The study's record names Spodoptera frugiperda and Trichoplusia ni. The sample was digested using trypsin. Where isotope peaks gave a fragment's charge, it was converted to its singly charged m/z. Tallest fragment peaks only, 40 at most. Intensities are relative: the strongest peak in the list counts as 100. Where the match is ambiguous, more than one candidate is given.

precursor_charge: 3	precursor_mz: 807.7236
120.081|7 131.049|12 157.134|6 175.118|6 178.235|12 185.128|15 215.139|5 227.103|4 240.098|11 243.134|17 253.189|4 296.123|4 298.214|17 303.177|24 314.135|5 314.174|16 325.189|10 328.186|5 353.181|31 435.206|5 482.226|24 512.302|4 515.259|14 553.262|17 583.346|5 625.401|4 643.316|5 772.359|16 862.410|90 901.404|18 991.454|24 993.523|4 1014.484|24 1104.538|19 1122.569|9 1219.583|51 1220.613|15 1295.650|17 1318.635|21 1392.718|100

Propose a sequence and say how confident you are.
[Gln->pyro-Glu]-QQIEAYPSEPPAILEEQPDQR [0.99]

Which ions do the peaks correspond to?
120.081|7[?] 131.049|12[?] 157.134|6[internal-AI-CO] 175.118|6[y1] 178.235|12[?] 185.128|15[internal-AI] 215.139|5[internal-IE-CO] 227.103|4[internal-EP] 240.098|11[b2] 243.134|17[internal-IE] 253.189|4[?] 296.123|4[internal-PSE-H2O] 298.214|17[internal-AIL] 303.177|24[y2] 314.135|5[internal-PSE] 314.174|16[internal-IEA] 325.189|10[a3] 328.186|5[?] 353.181|31[b3] 435.206|5[?] 482.226|24[b4] 512.302|4[?] 515.259|14[y4] 553.262|17[b5] 583.346|5[?] 625.401|4[?] 643.316|5[y5] 772.359|16[y6] 862.410|90[?] 901.404|18[y7] 991.454|24[?] 993.523|4[?] 1014.484|24[y8] 1104.538|19[?] 1122.569|9[?] 1219.583|51[?] 1220.613|15[?] 1295.650|17[y11] 1318.635|21[?] 1392.718|100[y12]

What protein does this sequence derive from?
SWI/SNF-related matrix-associated actin-dependent regulator of chromatin subfamily B member 1-A isoform X1 (LOC113503098, A0A7E5WKR5, Trichoplusia ni), residues 230 to 250.

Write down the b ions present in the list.
b2, b3, b4 and b5.

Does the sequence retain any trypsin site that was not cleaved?
No site was missed.

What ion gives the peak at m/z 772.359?
The signal at m/z 772.359 corresponds to y6, namely the last 6 residues (EQPDQR), charge 1+.